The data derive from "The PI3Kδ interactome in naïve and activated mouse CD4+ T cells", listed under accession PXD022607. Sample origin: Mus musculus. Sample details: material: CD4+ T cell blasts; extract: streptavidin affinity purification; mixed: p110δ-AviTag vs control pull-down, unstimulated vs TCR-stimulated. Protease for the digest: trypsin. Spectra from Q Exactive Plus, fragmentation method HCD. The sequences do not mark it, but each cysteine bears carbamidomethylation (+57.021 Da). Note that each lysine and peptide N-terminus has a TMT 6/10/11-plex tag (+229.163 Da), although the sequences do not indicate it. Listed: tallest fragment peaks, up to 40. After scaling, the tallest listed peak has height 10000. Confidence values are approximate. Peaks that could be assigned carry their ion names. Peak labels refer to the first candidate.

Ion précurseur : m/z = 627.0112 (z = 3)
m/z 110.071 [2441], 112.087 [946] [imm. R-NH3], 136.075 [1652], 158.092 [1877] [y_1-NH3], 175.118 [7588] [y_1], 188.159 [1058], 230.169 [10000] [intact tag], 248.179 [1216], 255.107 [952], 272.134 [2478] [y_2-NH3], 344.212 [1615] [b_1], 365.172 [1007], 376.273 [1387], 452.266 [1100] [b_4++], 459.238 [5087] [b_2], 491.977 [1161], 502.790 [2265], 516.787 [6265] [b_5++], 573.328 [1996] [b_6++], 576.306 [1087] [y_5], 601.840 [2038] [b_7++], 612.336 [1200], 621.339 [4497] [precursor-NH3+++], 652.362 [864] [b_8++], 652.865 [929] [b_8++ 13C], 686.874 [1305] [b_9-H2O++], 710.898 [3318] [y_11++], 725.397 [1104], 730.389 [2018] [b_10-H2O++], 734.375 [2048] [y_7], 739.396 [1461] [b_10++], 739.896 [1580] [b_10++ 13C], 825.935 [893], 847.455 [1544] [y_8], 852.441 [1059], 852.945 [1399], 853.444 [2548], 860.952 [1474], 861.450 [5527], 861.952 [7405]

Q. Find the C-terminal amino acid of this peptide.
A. Arginine, written R.

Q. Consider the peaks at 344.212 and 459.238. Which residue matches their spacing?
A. Subtraction gives 115.026, which matches the residue mass of aspartate (D) (115.027).

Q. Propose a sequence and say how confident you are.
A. NDKSEIGTSSLNR (99%)

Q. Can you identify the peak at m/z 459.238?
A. m/z 459.238: b_2, the first 2 residues (ND), charge 1+.

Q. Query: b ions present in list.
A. b1, b2, b4, b5, b6, b7, b8 and b10.

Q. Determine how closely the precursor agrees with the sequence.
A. Referenced to the computed m/z of 627.0144, the error is -5.0 ppm.

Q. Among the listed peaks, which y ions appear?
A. y1, y5, y7, y8 and y11.